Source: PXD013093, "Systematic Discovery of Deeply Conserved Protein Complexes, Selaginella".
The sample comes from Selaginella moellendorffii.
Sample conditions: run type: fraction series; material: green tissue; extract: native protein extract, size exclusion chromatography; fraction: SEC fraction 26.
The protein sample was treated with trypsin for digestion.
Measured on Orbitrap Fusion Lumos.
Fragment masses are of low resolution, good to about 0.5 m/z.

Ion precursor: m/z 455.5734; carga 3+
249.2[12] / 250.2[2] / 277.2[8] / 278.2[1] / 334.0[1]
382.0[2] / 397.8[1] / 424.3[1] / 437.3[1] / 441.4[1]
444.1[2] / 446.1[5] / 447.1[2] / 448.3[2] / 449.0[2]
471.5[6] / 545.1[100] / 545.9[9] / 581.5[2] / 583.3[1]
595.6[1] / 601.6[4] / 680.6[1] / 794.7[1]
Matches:
* YIFFDAIHPGGK | 0.90
Modified residues: none | Error: +4.3 ppm | Intensity explained: 75% | Backbone bonds with an ion: 2 of 11 | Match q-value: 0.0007 | Protein match: Uncharacterized protein (SELMODRAFT_174773, D8RVW7) | Protein positions: 336-347 | Organism: Selaginella moellendorffii | Neutral mass: 1363.698 Da
Marked peaks: 249.2 [a2], 277.2 [b2], 471.5 [y9^2], 545.1 [y10^2]